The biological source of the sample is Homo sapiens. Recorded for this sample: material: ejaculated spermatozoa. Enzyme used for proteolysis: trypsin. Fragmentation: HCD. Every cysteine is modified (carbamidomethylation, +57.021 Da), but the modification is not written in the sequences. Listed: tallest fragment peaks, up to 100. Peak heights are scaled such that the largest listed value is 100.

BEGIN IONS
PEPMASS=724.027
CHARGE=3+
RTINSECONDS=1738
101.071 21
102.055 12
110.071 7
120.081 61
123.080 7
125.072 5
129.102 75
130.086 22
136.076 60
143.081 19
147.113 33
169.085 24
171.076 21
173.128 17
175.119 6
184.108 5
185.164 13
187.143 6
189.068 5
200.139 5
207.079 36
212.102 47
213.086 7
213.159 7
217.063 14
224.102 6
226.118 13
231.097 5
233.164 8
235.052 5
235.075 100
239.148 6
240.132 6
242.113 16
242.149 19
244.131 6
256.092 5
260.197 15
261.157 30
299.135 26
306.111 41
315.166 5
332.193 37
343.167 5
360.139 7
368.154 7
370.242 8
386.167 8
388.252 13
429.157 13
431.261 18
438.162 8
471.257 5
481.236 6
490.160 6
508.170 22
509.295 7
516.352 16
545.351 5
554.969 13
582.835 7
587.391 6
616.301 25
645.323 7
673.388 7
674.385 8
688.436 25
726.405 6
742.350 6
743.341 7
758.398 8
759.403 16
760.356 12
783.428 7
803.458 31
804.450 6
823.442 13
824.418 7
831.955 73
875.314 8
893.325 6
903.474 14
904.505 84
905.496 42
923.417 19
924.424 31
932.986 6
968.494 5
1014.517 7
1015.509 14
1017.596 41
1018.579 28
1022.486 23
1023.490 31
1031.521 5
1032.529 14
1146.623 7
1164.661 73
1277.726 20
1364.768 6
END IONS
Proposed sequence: M(+15.99)SASDPNSSIFLTDTAKQIK
Conf.: 99%
PTMs: oxidation on M1
Theoretical neutral mass: 2169.0623 Da
Share of listed intensity explained: 59%
Cleavages seen: 17 of 19
Source protein: Tryptophan--tRNA ligase, cytoplasmic (WARS1, P23381)
Taxon: Homo sapiens
Precursor neutral mass: 2169.059 Da
Peak annotations: 235.075 [b2] | 904.505 [y8] | 129.102 [y1-18] | 831.955 [y15^2+] | 1164.661 [y10] | 120.081 [imm F] | 212.102 [internal PN] | 306.111 [b3] | 1017.596 [y9] | 207.079 [a2] | 147.113 [y1] | 803.458 [y7] | 299.135 [internal PNS] | 688.436 [y6] | 508.170 [b5] | 130.086 [y1-17] | 101.071 [imm Q] | 171.076 [b2-64] | 1277.726 [y11] | 242.149 [internal QI] | 516.352 [y4] | 242.113 [b3-64] | 260.197 [y2] | 217.063 [b2-18] | 823.442 [y15-17^2+] | 388.252 [y3] | 386.167 [internal PNSS] | 370.242 [y3-18] | 875.314 [b9-18] | 674.385 [y12-17^2+] | 582.835 [y10^2+] | 509.295 [y9^2+] | 213.086 [internal DP] | 783.428 [y14^2+] | 726.405 [y13^2+] | 1364.768 [y12] | 490.160 [b5-18] | 893.325 [b9] | 587.391 [y5] | 932.986 [y17^2+] | 184.108 [internal PN-28] | 968.494 [y18^2+] | 200.139 [internal AK]